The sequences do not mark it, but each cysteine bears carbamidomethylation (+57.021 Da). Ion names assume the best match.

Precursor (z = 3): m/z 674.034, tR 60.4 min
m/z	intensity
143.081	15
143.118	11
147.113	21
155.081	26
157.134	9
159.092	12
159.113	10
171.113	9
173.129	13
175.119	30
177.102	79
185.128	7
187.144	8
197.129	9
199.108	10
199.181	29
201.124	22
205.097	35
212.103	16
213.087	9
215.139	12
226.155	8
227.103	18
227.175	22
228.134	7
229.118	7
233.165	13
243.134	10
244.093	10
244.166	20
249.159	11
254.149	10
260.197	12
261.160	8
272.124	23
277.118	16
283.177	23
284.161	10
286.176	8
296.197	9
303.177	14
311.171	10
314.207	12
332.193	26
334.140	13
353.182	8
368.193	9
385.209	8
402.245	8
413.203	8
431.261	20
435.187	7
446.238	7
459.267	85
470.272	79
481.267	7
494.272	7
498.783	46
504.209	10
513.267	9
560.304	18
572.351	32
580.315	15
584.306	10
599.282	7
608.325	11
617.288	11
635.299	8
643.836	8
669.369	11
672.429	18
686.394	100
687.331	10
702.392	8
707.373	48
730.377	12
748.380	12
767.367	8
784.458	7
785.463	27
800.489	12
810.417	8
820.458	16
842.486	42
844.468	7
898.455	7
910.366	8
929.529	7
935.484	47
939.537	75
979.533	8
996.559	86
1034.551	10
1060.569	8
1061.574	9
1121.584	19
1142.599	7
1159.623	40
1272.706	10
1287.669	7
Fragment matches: 175.12 [y1], 303.18 [y2], 402.25 [y3], 459.27 [y4], 572.35 [y5], 686.39 [y6], 785.46 [y7], 842.49 [y8], 939.54 [y9], 470.27 [y9++], 996.56 [y10], 498.78 [y10++], 1159.62 [y11], 580.32 [y11++], 1272.71 [y12], 205.10 [b2], 334.14 [b3], 435.19 [b4], 635.30 [b6], 669.37 [y6-NH3], 979.53 [y10-NH3], 1142.60 [y11-NH3], 784.46 [y15-H2O++], 504.21 [b5-H2O], 617.29 [b6-H2O], 730.38 [b7-H2O], 177.10 [a2], 143.12 [internal LG-CO], 155.08 [internal GP], 171.11 [internal LG], 173.13 [internal SI-CO], 199.18 [internal IL-CO], 201.12 [internal SI], 212.10 [internal GPG], 227.18 [internal IL], 228.13 [internal NL], 254.15 [internal PGV], 277.12 [internal FE], 296.20 [internal SIL-H2O], 311.17 [internal GPGV], 314.21 [internal SIL], 368.19 [internal PGVN]
Interpretation: GFETSILLYGPGVNLGVQR 0.99
Modifications: none; Elemental formula: C92H146N24O27; Intensity explained: 60%; Bond coverage: 16 of 18; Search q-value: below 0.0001; Protein match: MSMEG_0572 family nitrogen starvation response protein (H16_A1957, Q0KAB3); Location: 62-80; Precursor neutral mass: 2019.080 Da; Residues whose order the peaks leave open: G1-F2, S5-I6
Likely interfering peptide: LFENEVPEMEQGLLEIK (3+), giving 147.11 [y1], 260.20 [y2], 261.16 [b2], 672.43 [y6], 800.49 [y7], 929.53 [y8], 1060.57 [y9]

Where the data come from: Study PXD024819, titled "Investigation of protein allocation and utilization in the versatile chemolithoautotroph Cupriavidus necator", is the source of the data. Taxonomy: Cupriavidus necator H16. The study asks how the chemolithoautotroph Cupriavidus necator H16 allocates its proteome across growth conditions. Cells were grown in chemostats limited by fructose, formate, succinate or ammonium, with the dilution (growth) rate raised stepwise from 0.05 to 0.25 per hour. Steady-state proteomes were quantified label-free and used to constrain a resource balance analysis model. Sample details: strain: H16 (DSM 428); genome: GCA_000009285.2; material: whole cells; setting: chemostat steady state; medium: minimal medium, ammonium limitation (fructose carbon source); dilution rate: 0.20 per hour. Proteins were proteolysed with trypsin. How were the spectra acquired? On Q Exactive HF, using HCD.